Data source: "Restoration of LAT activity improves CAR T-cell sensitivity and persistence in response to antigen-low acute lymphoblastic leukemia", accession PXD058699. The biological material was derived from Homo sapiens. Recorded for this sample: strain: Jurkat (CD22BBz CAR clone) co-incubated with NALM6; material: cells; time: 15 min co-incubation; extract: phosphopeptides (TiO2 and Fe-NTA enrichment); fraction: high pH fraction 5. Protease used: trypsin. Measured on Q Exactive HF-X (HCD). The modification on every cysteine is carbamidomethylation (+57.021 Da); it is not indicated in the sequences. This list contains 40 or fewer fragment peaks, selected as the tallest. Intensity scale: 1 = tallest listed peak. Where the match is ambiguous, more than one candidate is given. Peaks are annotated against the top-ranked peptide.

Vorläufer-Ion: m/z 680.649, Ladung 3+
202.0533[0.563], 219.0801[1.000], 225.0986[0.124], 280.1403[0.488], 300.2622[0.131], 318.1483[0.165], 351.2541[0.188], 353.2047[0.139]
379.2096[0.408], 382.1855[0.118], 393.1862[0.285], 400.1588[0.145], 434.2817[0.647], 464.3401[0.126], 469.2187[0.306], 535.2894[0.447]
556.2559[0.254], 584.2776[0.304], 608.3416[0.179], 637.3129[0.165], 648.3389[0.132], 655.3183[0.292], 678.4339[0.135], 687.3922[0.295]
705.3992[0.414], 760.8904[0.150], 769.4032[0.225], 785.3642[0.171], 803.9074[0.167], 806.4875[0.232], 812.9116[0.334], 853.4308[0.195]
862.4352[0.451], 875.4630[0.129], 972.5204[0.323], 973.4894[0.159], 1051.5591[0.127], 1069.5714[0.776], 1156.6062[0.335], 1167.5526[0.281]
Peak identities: y4 at 434.2817, y6 +SS at 608.3416, y7 +P at 705.3992, y7++ at 353.2047, y11 at 1167.5526, y11++ at 584.2776, b2 +AM(+15.99) at 219.0801, b3 +V at 318.1483, y7-H2O at 687.3922, y9-H3PO4 at 875.4630, y10-H3PO4 at 972.5204, y11-H3PO4 at 1069.5714, y11-H3PO4++ at 535.2894, y12-H3PO4 at 1156.6062, y15-H3PO4++ at 769.4032, y16-H3PO4++ at 812.9116, HS internal at 225.0986, PFH internal at 382.1855, SPFH internal at 469.2187
Best hit: AM(+15.99)VSPFHSPPST(+79.97)PSSPGVR(+6.02) - 60% or AM(+15.99)VSPFHSPPS(+79.97)TPSSPGVR(+6.02) - 35% or AM(+15.99)VSPFHSPPSTPSS(+79.97)PGVR(+6.02) - 5%
The doubt is over which residue is modified.
Taxon: Homo sapiens